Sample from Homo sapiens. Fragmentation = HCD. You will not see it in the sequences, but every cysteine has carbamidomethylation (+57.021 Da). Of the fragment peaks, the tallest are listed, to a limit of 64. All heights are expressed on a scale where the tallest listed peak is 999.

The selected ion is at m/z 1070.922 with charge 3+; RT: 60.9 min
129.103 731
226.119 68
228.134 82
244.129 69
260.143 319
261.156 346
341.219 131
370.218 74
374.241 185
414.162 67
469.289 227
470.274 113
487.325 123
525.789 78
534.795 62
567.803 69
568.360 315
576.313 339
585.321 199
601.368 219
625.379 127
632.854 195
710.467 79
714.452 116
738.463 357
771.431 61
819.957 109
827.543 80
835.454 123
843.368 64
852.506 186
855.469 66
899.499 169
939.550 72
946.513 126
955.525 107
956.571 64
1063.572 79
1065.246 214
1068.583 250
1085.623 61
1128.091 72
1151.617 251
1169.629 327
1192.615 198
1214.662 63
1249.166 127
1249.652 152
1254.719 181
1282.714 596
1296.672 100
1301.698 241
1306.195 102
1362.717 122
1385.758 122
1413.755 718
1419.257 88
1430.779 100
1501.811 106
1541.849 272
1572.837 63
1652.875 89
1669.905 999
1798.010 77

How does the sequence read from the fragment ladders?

Since the precursor at m/z 1070.922 has charge 3+, its neutral mass is 3209.744 Da.

y series, read from the C-terminus, beginning at water plus a proton (19.018):
y2 261.156: +242.138 = a gap that could be E + L/I, or K + N
y3 374.241: +113.085 = L/I
y4 487.325: +113.084 = L/I
y5 601.368: +114.043 = N
y6 714.452: +113.084 = L/I
y7 827.543: +113.091 = L/I
y8 956.571: +129.028 = E
y9 1085.623: +129.052 = E
y10 1214.662: +129.039 = E
y11 1301.698: +87.036 = S
y13 1501.811: +200.113 = a gap that could be L/I + S, or T + V
y14 1572.837: +71.026 = A
y15 1669.905: +97.068 = P
y16 1798.010: +128.105 = K
Step from the last y ion to MH+: 1412.74 = an open gap

b series, reading in from the N-terminus, initial value a proton (1.007):
b(n) 370.218: +369.211 = an open gap
b(n) 469.289: +99.071 = V
b(n) 568.360: +99.071 = V
b(n) 625.379: +57.019 = G
b(n) 738.463: +113.084 = L/I
b(n) 852.506: +114.043 = N
b(n) 1068.583: +216.077 = a gap that could be D + T, or E + S
b(n) 1169.629: +101.046 = T
b(n) 1282.714: +113.085 = L/I
b(n) 1413.755: +131.041 = M
b(n) 1541.849: +128.094 = K

These singly charged ions give only part of the sequence: <369.211>VVGLN<216.077>TLMKPA<200.113>SEEELLNLL<242.138>. L is written for L/I.

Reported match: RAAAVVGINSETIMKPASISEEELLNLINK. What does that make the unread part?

The gap of 369.211 is RAAA, calculated 369.212.
The gap of 216.077 is SE, calculated 216.075.
The gap of 200.113 is SI, calculated 200.116.
The gap of 242.138 is NK, calculated 242.138.
Whole peptide: calculated 3209.733 Da, measured 3209.744.

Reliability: very strong
Explained peaks: 1669.905 y15; 129.103 y1-H2O; 1413.755 b14; 1282.714 b13; 738.463 b8; 261.156 y2; 576.313 b12-H2O^2+; 1169.629 b12; 260.143 internal MK; 568.360 b6; 1541.849 b15; 1151.617 b12-H2O; 1068.583 b11; 1301.698 y11; 469.289 b5; 601.368 y5; 1065.246 precursor-NH3^3+; 585.321 b12^2+; 1192.615 b23^2+; 632.854 b13-H2O^2+; 852.506 b9; 374.241 y3; 1254.719 a13; 899.499 y16^2+; 341.219 internal LLN; 1249.166 b24^2+; 625.379 b7; 835.454 y15^2+; 487.325 y4; 1385.758 a14; 1362.717 b26^2+; 714.452 y6; 470.274 b10^2+; 819.957 b16^2+; 955.525 b19^2+; 1501.811 y13; 1652.875 y15-NH3; 1419.257 b27^2+; 228.134 internal IN; 827.543 y7; 710.467 a8; 1063.572 b21^2+; 525.789 b11-H2O^2+; 1798.010 y16; 370.218 b4; 1128.091 b22^2+; 244.129 y2-NH3; 855.469 b17^2+; 956.571 y8; 1214.662 y10; 1572.837 y14; 534.795 b11^2+; 771.431 b15^2+; 1085.623 y9